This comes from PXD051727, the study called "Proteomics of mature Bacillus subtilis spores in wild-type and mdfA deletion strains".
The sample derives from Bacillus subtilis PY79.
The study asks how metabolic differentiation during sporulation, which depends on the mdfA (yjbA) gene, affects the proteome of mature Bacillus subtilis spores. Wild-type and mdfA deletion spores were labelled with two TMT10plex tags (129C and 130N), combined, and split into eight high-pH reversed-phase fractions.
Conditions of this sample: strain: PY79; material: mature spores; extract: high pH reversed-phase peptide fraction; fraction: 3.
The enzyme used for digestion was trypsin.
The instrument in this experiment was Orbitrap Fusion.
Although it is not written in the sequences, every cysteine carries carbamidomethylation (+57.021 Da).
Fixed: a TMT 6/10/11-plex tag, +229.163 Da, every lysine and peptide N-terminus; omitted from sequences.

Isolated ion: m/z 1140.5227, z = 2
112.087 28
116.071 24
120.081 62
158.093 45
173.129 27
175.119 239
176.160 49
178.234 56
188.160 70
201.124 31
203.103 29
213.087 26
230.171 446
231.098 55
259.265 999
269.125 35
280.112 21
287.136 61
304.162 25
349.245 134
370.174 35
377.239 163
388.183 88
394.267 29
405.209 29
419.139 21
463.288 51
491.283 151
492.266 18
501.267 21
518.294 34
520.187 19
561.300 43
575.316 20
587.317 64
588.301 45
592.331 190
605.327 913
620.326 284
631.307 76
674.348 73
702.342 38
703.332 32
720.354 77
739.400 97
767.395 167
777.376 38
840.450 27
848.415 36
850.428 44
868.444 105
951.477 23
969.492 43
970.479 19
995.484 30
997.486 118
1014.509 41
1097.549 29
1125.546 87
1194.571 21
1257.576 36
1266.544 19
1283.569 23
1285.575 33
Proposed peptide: FNEFTEQCFAGN(deam)SLTER (0.99)
PTMs: deamidation on N12
Precursor mass error: -2.6 ppm
Cleavages seen: 16 of 16
Order not shown by the fragments: none
Explained peaks:
112.087 28 imm. R-NH3
116.071 24 ?
120.081 62 imm. F
158.093 45 y(1)-NH3
173.129 27 int(SL-CO)
175.119 239 y(1)
176.160 49 ?
178.234 56 ?
188.160 70 ?
201.124 31 int(SL)
203.103 29 int(TE-CO)
213.087 26 int(TE-H2O)
230.171 446 whole tag
231.098 55 int(TE)
259.265 999 ?
269.125 35 ?
280.112 21 ?
287.136 61 y(2)-NH3
304.162 25 y(2)
349.245 134 a(1)
370.174 35 ?
377.239 163 b(1)
388.183 88 y(3)-NH3
394.267 29 ?
405.209 29 y(3)
419.139 21 ?
463.288 51 a(2)
491.283 151 b(2)
492.266 18 ?
501.267 21 y(4)-NH3
518.294 34 y(4)
520.187 19 ?
561.300 43 ?
575.316 20 ?
587.317 64 y(5)-H2O
588.301 45 y(5)-NH3
592.331 190 a(3)
605.327 913 y(5)
620.326 284 b(3)
631.307 76 ?
674.348 73 ?
702.342 38 y(6)-H2O
703.332 32 y(6)-NH3
720.354 77 y(6)
739.400 97 a(4)
767.395 167 b(4)
777.376 38 y(7)
840.450 27 a(5)
848.415 36 y(8)
850.428 44 b(5)-H2O
868.444 105 b(5)
951.477 23 ?
969.492 43 a(6)
970.479 19 ?
995.484 30 y(9)
997.486 118 b(6)
1014.509 41 ?
1097.549 29 a(7)
1125.546 87 b(7)
1194.571 21 ?
1257.576 36 a(8)
1266.544 19 y(11)-NH3
1283.569 23 y(11)
1285.575 33 b(8)